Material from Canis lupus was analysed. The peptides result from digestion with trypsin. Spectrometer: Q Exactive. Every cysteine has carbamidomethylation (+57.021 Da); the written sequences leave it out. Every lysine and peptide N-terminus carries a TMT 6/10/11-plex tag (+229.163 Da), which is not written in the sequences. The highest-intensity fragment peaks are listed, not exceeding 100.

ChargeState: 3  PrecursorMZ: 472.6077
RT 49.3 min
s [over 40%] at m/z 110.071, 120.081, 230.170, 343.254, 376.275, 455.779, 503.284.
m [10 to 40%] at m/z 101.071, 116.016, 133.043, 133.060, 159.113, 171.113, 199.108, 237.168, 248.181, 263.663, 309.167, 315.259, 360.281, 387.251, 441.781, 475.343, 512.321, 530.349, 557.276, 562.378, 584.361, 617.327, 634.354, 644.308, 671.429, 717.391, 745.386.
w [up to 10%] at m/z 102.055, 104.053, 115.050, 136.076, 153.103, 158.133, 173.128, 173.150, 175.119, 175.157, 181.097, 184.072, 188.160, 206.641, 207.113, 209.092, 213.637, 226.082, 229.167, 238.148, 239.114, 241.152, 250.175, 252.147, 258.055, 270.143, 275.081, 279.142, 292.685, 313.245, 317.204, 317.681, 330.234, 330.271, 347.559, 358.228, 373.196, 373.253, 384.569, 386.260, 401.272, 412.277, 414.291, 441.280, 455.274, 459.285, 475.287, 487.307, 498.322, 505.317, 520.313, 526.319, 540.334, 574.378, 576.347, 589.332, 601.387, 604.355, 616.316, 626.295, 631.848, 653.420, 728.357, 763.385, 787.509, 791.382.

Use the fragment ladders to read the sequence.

Given a precursor m/z of 472.6077 and a charge of 3+, the neutral mass equals 1414.801 Da.

Here is the y series, read from the C-terminus and starting from water plus a proton (19.018):
y1 376.275: +357.257 = K(+229.16)
y3 574.378: +198.103 = possibly P + T (order not shown)
y4 671.429: +97.051 = P
Delta mass, final y ion to intact peptide (MH+): 744.38 = a stretch of undetermined residues

The b ions, taken from the N-terminus, build up from a proton (1.007):
b1 343.254: +342.247 = L/I with the terminal +229.16
b2 503.284: +160.030 = C(+57.02)
b3 617.327: +114.043 = N
b4 745.386: +128.059 = Q

Result: LCNQP[198.103]K, incomplete where a mass is shown. L = Leu or Ile.

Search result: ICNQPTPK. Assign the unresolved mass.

TP accounts for the 198.103 gap (calc. 198.100).
Its calculated mass is 1414.801 Da, and the precursor gives 1414.801.

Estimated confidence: very strong
Fragment annotation:
y1	376.275
y2^2	237.168
y3	574.378
y4	671.429
b1	343.254
b2	503.284
b3	617.327
b4	745.386
y4-18	653.420
b4-17	728.357
a1	315.259
a2	475.287
a3	589.332
a4	717.391
immonium Q	101.071
immonium C(cam)	133.043
intact tag	230.170